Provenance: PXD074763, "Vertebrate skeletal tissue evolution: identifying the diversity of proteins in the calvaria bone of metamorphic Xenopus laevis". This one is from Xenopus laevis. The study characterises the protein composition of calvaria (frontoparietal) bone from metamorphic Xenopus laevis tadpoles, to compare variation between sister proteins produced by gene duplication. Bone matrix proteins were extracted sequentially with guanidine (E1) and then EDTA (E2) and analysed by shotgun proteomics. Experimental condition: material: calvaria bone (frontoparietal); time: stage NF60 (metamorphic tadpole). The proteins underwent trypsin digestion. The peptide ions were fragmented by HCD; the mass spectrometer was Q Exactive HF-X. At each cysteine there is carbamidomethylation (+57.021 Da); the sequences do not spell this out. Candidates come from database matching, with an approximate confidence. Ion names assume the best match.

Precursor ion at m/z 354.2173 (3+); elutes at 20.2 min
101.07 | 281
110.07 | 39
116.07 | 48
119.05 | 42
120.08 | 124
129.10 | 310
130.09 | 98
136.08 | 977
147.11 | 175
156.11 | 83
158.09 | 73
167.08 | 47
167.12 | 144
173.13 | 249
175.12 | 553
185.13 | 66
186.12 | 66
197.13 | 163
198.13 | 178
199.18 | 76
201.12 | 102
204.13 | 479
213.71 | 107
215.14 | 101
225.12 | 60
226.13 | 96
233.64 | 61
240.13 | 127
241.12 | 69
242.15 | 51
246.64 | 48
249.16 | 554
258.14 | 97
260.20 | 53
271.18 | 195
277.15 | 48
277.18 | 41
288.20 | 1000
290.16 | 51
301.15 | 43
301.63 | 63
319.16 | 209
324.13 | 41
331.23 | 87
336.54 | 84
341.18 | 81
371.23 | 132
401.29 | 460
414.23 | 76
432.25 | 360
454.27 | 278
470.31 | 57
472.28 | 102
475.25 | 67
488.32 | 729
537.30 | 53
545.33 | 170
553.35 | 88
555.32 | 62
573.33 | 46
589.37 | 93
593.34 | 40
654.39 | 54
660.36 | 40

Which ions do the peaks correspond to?
y1+ 175.12
y2+ 288.20
y3+ 401.29
y4+ 488.32
y5+ 589.37
b2+ 258.14
b3+ 371.23
b4+ 472.28
b5+ 573.33
b6+ 660.36
y1-NH3+ 158.09
y2-NH3+ 271.18
y4-H2O+ 470.31
b2-H2O+ 240.13
b2-NH3+ 241.12
b4-H2O+ 454.27
b5-H2O+ 555.32
a5+ 545.33

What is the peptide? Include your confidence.
- KELTTSILR | secure